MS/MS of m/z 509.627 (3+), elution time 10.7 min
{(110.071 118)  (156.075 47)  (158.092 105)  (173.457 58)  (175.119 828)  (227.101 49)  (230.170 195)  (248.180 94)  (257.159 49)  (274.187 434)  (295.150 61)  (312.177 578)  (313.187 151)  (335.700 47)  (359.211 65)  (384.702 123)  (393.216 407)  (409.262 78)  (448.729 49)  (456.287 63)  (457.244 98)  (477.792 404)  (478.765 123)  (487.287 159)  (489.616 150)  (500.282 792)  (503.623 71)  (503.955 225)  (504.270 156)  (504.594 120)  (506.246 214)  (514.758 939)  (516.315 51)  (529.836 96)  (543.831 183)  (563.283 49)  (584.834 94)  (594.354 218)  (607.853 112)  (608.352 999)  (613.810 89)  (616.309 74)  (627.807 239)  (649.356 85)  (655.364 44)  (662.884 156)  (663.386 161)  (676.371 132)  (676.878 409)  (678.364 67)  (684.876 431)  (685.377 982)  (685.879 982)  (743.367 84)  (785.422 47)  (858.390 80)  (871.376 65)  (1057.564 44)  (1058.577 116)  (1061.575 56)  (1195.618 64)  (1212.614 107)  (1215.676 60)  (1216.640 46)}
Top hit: [TMT6plex]-EQEK[TMT6plex]LEHR [99%]
Elemental formula: C60[13C]8H113N17[15N]2O20
Share of listed intensity explained: 32%
Precursor neutral mass: 1525.859 Da
Residues whose order the peaks leave open: Q2-E3
Interpreted peaks: 175.119 is y1; 312.177 is y2; 456.287 is y5(2+); 584.834 is y7(2+); 359.211 is b1; 616.309 is b3; 487.287 is b4(2+); 543.831 is b5(2+); 1215.676 is b6; 608.352 is b6(2+); 676.878 is b7(2+); 158.092 is y1-NH3; 295.150 is y2-NH3; 503.623 is precursor-H2O(3+); 503.955 is precursor-NH3(3+); 110.071 is Imm-H; 230.170 is tag ion

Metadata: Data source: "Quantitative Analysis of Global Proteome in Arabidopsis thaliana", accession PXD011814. The origin of the sample is Arabidopsis thaliana. Conditions of this sample: material: seedling. Peptides were produced with trypsin as the protease. Peptides were fragmented with HCD and the spectra were recorded on Q Exactive.